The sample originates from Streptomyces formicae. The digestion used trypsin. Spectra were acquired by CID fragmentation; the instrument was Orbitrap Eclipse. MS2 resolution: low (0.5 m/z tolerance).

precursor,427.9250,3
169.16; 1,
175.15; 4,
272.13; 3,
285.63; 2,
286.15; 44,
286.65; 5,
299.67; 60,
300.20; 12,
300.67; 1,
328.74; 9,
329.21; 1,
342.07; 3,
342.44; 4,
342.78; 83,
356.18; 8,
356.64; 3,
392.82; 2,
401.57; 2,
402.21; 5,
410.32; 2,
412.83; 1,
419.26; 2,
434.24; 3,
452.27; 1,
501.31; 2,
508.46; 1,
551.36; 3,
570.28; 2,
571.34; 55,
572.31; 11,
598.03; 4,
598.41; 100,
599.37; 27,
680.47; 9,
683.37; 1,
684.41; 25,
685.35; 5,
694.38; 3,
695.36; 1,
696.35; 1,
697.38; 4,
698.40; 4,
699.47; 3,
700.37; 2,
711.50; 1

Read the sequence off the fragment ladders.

At charge 3+, a precursor m/z of 427.9250 gives a neutral mass of 1280.753 Da.

From the C-terminus, the y series, with water plus one proton (19.018) as its origin:
y1 175.15: +156.13 = R
y3 402.21: +227.06 = perhaps A + R, or L/I + N, or Q + V (order unknown)
y4 501.31: +99.10 = V
y5 598.41: +97.10 = P
y6 711.50: +113.09 = L/I
Between the last y ion and the whole peptide (MH+): 570.26 = perhaps E + H, after taking off the terminal +304.21 (order unknown)

b series (read from the N-terminus; start 1.007, a proton):
b1 434.24: +433.23 = E with the terminal +304.21
b2 571.34: +137.10 = H
b3 684.41: +113.07 = L/I

These singly charged ions give only part of the sequence: [TMTpro]-EHLPV(227.06 Da)R. Any L could be I.

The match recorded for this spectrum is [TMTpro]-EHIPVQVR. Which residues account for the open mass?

- QV: calculated 227.127, observed 227.06
Whole peptide: calculated 1280.753 Da, measured 1280.753.

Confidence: 99%
Fragment matches: 175.15 y1 +R, 402.21 y3 +QV, 501.31 y4 +V, 598.41 y5 +P, 299.67 y5++, 711.50 y6 +I, 356.18 y6++, 434.24 b1 +[TMTpro]-E, 571.34 b2 +H, 286.15 b2++, 684.41 b3 +I, 342.78 b3++, 572.31 b2 M+1, 599.37 y5 M+1, 685.35 b3 M+1